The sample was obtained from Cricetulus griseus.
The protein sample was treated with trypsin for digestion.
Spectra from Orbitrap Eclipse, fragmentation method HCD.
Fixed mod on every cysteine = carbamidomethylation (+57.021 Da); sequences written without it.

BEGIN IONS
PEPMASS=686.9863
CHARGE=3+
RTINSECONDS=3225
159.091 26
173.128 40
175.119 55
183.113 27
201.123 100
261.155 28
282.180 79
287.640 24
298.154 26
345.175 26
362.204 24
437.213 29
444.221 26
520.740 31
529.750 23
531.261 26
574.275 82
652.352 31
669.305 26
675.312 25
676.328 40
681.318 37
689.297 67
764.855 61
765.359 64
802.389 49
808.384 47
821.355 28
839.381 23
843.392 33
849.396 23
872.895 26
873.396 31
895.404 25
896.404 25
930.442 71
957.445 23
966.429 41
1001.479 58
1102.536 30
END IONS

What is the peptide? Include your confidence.
KWESPSQNTAQLDHFDR
Conf.: probable

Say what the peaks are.
159.091 [imm(W)]; 175.119 [y_1]; 287.640 [y_4(2+)]; 298.154 [b_2-NH3]; 437.213 [y_3]; 444.221 [b_3]; 520.740 [b_9-H2O(2+)]; 529.750 [b_9(2+)]; 531.261 [b_4]; 574.275 [y_4]; 681.318 [p-NH3(3+)]; 689.297 [y_5]; 764.855 [y_13(2+)]; 765.359 [y_13(2+) 13C]; 802.389 [y_6]; 808.384 [y_14(2+)]; 843.392 [b_7]; 872.895 [y_15(2+)]; 873.396 [y_15(2+) 13C]; 930.442 [y_7]; 957.445 [b_8]; 1001.479 [y_8]; 1102.536 [y_9]

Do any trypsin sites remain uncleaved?
1, namely after K1.

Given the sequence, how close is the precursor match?
Referenced to the computed m/z of 686.9924, the error is -8.9 ppm.

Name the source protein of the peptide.
cAMP-dependent protein kinase catalytic subunit alpha (PRKACA, P25321), residues 30 to 46 (not unique: other genes encoding it, 2).

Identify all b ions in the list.
b3, b4, b7, b8 and b9.